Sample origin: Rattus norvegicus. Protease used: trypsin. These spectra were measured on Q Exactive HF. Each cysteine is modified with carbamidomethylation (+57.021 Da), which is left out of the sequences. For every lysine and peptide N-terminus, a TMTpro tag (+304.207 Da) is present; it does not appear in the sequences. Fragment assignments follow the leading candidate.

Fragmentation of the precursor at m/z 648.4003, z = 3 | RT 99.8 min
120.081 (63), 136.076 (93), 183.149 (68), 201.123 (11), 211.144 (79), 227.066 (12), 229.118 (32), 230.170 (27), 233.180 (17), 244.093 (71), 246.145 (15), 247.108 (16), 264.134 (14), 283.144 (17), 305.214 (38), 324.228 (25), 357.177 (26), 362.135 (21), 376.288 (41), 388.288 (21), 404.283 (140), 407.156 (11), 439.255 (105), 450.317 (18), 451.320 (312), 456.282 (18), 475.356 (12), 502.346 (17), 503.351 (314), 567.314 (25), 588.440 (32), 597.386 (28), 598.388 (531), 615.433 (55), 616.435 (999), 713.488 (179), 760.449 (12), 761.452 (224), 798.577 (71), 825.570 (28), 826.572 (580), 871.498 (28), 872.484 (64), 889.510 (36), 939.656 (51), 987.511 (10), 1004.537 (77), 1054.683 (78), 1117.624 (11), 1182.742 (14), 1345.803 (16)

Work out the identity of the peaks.
y1+ +K (451.320); y2+ +F (598.388); y3+ +Y (761.452); y4+ +Q (889.510); y5+ +D (1004.537); y6+ +I (1117.624); b1+ +V (404.283); b2+ +V (503.351); b3+ +L (616.435); b4+ +P (713.488); b5+ +L (826.572); b6+ +I (939.656); b7+ +D (1054.683); b8+ +Q (1182.742); b9+ +Y (1345.803); y4-H2O+ (871.498); y4-NH3+ (872.484); y5-NH3+ (987.511); a1+ (376.288); a2+ (475.356); a3+ (588.440); a5+ (798.577); internal LP-CO (183.149); internal ID-CO (201.123); internal LP (211.144); internal ID (229.118); internal DQ (244.093); internal LPL (324.228); internal IDQ (357.177); internal DQY (407.156); internal PLID (439.255); internal PLIDQ (567.314); F immonium (120.081); Y immonium (136.076); intact tag (305.214)

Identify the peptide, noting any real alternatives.
VVLPLIDQYFK, probability 0.99